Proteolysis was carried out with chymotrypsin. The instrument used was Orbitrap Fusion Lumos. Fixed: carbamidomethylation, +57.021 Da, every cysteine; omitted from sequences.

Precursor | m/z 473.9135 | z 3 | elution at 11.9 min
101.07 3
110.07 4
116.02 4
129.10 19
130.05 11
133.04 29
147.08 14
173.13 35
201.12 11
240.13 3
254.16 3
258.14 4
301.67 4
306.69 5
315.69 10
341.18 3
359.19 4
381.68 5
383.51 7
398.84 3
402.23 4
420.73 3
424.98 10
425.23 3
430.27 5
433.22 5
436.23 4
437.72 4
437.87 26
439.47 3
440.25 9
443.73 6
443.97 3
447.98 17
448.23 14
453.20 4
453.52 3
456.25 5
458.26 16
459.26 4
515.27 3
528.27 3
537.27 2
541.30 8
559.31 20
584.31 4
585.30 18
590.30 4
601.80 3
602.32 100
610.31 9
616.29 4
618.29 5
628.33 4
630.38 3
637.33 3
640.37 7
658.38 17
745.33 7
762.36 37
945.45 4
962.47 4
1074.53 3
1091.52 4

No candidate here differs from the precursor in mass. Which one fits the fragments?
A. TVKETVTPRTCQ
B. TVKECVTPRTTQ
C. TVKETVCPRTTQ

TVKETVCPRTTQ, choice C.

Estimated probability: 99%
Marked peaks: 147.08 -> y1 +Q; 602.32 -> y5; 301.67 -> y5^2; 762.36 -> y6 +C; 381.68 -> y6^2; 962.47 -> y8 +TV; 1091.52 -> y9 +E; 610.31 -> y10^2 +K; 201.12 -> b2 +TV; 458.26 -> b4 +KE; 559.31 -> b5 +T; 658.38 -> b6 +V; 637.33 -> b11^2; 130.05 -> y1-NH3; 584.31 -> y5-H2O; 585.30 -> y5-NH3; 745.33 -> y6-NH3; 945.45 -> y8-NH3; 440.25 -> b4-H2O; 541.30 -> b5-H2O; 640.37 -> b6-H2O; 628.33 -> b11-H2O^2; 173.13 -> a2; 430.27 -> a4; 630.38 -> a6; 240.13 -> KE-H2O internal; 254.16 -> PR internal; 258.14 -> KE internal; 341.18 -> KET-H2O internal; 359.19 -> KET internal; 456.25 -> PRTT internal; 101.07 -> immonium Q; 133.04 -> immonium C(cam)